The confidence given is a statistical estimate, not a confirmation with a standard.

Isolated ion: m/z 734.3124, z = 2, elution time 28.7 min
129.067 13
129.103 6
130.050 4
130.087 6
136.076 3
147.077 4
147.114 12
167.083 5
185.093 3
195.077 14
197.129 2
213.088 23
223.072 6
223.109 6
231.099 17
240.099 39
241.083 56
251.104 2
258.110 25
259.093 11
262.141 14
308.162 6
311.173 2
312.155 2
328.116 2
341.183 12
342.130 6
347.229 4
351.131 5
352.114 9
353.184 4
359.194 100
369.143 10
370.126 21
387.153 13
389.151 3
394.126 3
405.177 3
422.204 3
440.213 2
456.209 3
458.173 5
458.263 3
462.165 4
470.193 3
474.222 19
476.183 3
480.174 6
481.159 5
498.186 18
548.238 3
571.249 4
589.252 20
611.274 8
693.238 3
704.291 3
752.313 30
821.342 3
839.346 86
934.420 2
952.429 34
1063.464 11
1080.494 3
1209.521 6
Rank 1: EEEQLSYDDPDK
Probability correct: 99%
Modifications: none; Precursor error: +3.6 ppm; Intensity explained: 82%; Protein's organism: Homo sapiens; Measured neutral mass: 1466.610 Da
Assigned peaks:
129.067 13 ?
129.103 6 y1-18
130.050 4 ?
130.087 6 y1-17
136.076 3 imm Y
147.077 4 ?
147.114 12 y1
167.083 5 ?
185.093 3 internal DP-28
195.077 14 ?
197.129 2 ?
213.088 23 internal DP
223.072 6 ?
223.109 6 internal SY-28
231.099 17 a2
240.099 39 internal EQ-18
241.083 56 b2-18
251.104 2 internal SY
258.110 25 internal EQ
259.093 11 b2
262.141 14 y2
308.162 6 ?
311.173 2 ?
312.155 2 ?
328.116 2 internal DDP
341.183 12 y3-18
342.130 6 ?
347.229 4 ?
351.131 5 ?
352.114 9 ?
353.184 4 ?
359.194 100 y3
369.143 10 internal EEQ-18
370.126 21 b3-18
387.153 13 internal EEQ
389.151 3 ?
394.126 3 internal YDD
405.177 3 ?
422.204 3 ?
440.213 2 ?
456.209 3 y4-18
458.173 5 ?
458.263 3 ?
462.165 4 ?
470.193 3 ?
474.222 19 y4
476.183 3 ?
480.174 6 ?
481.159 5 internal SYDD
498.186 18 b4-18
548.238 3 ?
571.249 4 ?
589.252 20 y5
611.274 8 b5-18
693.238 3 ?
704.291 3 ?
752.313 30 y6
821.342 3 y7-18
839.346 86 y7
934.420 2 y8-18
952.429 34 y8
1063.464 11 y9-17
1080.494 3 y9
1209.521 6 ?

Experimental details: organism=Homo sapiens. The proteins underwent trypsin digestion. Ions fragmented via HCD.